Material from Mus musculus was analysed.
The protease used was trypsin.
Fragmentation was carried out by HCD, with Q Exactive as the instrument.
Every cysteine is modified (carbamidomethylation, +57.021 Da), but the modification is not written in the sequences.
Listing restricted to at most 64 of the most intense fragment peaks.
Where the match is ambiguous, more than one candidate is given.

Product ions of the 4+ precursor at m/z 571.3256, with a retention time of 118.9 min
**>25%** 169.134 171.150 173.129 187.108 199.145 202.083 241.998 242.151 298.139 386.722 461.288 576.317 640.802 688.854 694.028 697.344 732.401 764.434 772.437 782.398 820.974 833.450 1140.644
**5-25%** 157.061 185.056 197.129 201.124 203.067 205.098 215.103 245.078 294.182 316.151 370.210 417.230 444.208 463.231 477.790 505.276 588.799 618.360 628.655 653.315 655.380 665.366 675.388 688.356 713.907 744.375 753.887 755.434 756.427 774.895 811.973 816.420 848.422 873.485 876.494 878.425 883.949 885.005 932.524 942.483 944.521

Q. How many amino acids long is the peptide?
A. Its length is 21 residues.

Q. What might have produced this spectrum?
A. VVDSLQLTGTKPVATPVDWKK
Confidence in the match: 99%
Runners-up: none in contention

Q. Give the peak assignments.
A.
m/z 461.288: y3
m/z 576.317: y4
m/z 675.388: y5
m/z 772.437: y6
m/z 386.722: y6++
m/z 873.485: y7
m/z 944.521: y8
m/z 1140.644: y10
m/z 713.907: y13++
m/z 764.434: y14++
m/z 820.974: y15++
m/z 885.005: y16++
m/z 199.145: b2
m/z 755.434: b7
m/z 811.973: y15-H2O++
m/z 876.494: y16-NH3++
m/z 171.150: a2
m/z 298.139: internal-DSL-H2O
m/z 316.151: internal-DSL
m/z 444.208: internal-DSLQ
Further peaks fit a co-eluting peptide: SNPVHEIQSLDEVTNLDRSK, charge 4, m/z 571.04; its peaks: b2 202.083, y4 505.276, y5 618.360, y6 732.401, y7 833.450, y8 932.524